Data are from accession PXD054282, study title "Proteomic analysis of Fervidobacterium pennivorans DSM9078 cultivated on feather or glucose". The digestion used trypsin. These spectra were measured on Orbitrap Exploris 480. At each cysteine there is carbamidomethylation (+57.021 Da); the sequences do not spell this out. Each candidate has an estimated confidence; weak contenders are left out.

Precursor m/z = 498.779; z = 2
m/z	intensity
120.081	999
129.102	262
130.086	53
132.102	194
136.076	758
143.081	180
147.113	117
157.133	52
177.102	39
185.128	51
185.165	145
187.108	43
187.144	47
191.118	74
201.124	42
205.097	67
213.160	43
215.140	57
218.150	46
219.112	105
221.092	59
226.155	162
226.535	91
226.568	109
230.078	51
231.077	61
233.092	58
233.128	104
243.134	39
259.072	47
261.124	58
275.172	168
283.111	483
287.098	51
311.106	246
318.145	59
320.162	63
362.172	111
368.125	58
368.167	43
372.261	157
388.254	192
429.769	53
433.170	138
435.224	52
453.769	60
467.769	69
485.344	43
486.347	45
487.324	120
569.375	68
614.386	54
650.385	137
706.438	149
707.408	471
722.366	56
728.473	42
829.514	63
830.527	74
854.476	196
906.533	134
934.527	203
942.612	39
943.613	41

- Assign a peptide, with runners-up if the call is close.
  AAFGYVLGAK - near certain

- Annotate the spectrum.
  120.081 [immonium F]; 129.102 [y_1-H2O+]; 130.086 [y_1-NH3+]; 136.076 [immonium Y]; 143.081 [b_2+]; 147.113 [y_1+]; 177.102 [internal FG-CO]; 185.165 [internal VL-CO]; 191.118 [internal AF-CO]; 201.124 [y_2-NH3+]; 205.097 [internal FG]; 213.160 [internal VL]; 218.150 [y_2+]; 219.112 [internal AF]; 221.092 [internal GY]; 275.172 [y_3+]; 320.162 [internal GYV]; 388.254 [y_4+]; 487.324 [y_5+]; 650.385 [y_6+]; 707.408 [y_7+]; 854.476 [y_8+]

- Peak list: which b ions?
  b2.